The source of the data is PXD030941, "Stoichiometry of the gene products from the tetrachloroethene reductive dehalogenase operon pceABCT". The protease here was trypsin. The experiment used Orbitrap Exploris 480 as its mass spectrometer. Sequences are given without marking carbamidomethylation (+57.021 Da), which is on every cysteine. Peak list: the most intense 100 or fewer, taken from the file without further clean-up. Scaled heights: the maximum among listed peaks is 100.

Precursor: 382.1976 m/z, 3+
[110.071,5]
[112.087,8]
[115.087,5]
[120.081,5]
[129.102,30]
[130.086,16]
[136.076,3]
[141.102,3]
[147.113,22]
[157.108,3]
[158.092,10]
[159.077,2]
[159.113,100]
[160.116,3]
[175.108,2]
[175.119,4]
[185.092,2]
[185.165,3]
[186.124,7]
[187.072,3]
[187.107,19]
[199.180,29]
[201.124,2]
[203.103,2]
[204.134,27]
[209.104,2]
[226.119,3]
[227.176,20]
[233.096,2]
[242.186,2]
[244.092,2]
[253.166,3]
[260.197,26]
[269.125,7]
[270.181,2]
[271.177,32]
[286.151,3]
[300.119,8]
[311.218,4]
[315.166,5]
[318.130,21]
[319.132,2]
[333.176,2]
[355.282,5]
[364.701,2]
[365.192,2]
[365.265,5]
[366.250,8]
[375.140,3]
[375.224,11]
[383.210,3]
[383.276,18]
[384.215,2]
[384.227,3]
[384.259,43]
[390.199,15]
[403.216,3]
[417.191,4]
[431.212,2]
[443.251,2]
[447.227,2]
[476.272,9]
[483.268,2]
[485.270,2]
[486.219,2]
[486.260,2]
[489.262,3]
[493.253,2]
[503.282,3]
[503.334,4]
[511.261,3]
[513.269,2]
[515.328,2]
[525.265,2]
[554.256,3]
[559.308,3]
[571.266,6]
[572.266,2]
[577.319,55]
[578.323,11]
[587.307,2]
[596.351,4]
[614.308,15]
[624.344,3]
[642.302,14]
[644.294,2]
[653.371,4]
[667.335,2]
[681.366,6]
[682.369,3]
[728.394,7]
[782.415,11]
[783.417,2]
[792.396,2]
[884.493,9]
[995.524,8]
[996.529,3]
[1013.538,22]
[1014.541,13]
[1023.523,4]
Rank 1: MERPGALGEGK
How sure: 99%
Other possibilities: none
Modifications: none
Elemental formula: C47H81N15O16S
Mass error: +0.3 ppm
Cleavages seen: 9 of 10
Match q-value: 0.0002
Specificity: one end was not made by the enzyme
Peak labels:
mz,ion
112.087,imm. R-NH3
129.102,y1-H2O+
130.086,y1-NH3+
147.113,y1+
186.124,y2-H2O+
187.107,y2-NH3+
204.134,y2+
226.119,PGA internal
233.096,a2+
244.092,GEG internal
315.166,y3-H2O+
333.176,y3+
364.701,y8++
390.199,y4+
417.191,b3+
485.270,y5-H2O+
486.260,y5-NH3+
503.282,y5+
525.265,PGALGE internal
571.266,b5+
572.266,b5+ M+1
614.308,y7-NH3+
642.302,b6+
728.394,y8+
884.493,y9+
995.524,y10-H2O+
996.529,y10-H2O+ M+1
1013.538,y10+
1014.541,y10+ M+1